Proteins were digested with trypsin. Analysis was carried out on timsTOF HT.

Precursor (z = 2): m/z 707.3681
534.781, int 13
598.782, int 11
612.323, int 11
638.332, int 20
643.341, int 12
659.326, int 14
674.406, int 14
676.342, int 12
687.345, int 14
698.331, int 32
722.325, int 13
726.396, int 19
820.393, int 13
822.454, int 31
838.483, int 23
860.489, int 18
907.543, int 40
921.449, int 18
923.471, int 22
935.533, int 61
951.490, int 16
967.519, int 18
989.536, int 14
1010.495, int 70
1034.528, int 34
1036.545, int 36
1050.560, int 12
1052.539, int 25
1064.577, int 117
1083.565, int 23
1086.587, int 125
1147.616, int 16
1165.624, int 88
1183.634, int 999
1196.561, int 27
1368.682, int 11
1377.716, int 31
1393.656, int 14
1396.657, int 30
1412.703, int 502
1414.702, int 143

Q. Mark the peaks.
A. 1183.63 [y10], 1086.59 [y9], 1165.62 [b10], 1034.53 [b9-H2O], 1052.54 [b9], 638.33 [int PPEWK], 921.45 [b8-H2O], 860.49 [y7], 1147.62 [b10-H2O], 989.54 [y8], 674.41 [y6], 534.78 [y9-H2O++], 722.33 [b6-H2O]

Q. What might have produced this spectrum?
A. ETPPEWKALLET (confident)

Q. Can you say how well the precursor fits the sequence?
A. Error +2.1 ppm vs. calculated m/z 707.3666.